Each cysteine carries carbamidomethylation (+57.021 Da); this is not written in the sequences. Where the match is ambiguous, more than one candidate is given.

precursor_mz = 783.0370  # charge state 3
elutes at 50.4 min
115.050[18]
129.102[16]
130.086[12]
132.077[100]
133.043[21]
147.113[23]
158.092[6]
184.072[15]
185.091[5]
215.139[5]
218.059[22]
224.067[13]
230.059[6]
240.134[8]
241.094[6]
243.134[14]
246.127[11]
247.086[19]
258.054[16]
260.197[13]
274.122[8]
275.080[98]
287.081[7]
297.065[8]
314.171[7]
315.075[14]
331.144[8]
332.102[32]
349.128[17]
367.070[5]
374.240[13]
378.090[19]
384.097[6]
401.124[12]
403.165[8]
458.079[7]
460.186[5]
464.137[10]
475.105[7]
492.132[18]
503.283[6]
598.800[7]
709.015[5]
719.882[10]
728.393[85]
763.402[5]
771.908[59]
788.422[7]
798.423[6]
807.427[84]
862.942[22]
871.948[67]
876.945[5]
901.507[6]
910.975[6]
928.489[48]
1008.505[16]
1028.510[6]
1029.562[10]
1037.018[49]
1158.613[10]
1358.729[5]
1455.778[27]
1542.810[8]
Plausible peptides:
#1 NCGCLEASPSLEQLREENLK: 0.99
Chemical formula: C95H159N29O36S2
Theoretical neutral mass: 2346.0944 Da
Bonds covered: 16 of 19
Protein match: Arginine--tRNA ligase, cytoplasmic (Rars1, Q9D0I9)
Observed mass: 2346.089 Da
Stretches of unproven order: N1-C2, S10-L11, R15-E16
Fragment annotation:
* 129.102 = y1-H2O
* 130.086 = y1-NH3
* 133.043 = immonium C(cam)
* 147.113 = y1
* 185.091 = int. SP
* 215.139 = int. LE-CO
* 218.059 = int. CG
* 243.134 = int. LE
* 246.127 = int. CL-CO
* 247.086 = a2
* 258.054 = b2-NH3
* 260.197 = y2
* 274.122 = int. CL
* 275.080 = b2
* 314.171 = int. LEA
* 315.075 = b3-NH3
* 331.144 = int. GCL
* 332.102 = b3
* 374.240 = y3
* 378.090 = int. CGC
* 403.165 = int. CLE
* 460.186 = int. GCLE
* 464.137 = a4
* 475.105 = b4-NH3
* 492.132 = b4
* 503.283 = y4
* 719.882 = y12-NH3²⁺
* 728.393 = y12²⁺
* 763.402 = y13-NH3²⁺
* 771.908 = y13²⁺
* 788.422 = y6
* 798.423 = y14-H2O²⁺
* 807.427 = y14²⁺
* 862.942 = y15-H2O²⁺
* 871.948 = y15²⁺
* 901.507 = y7
* 928.489 = y16²⁺
* 1008.505 = y17²⁺
* 1028.510 = y18-NH3²⁺
* 1029.562 = y8
* 1037.018 = y18²⁺
* 1158.613 = y9
* 1358.729 = y11
* 1455.778 = y12
* 1542.810 = y13

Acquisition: This sample is of Mus musculus origin. Conditions of this sample: strain: E14 mouse embryonic stem cells; material: cell lysate; genotype: stable expression of human PADI4; extract: cyclic peptide pull-down. Proteolysis was carried out with trypsin. MS instrument: Q Exactive | fragmentation: HCD.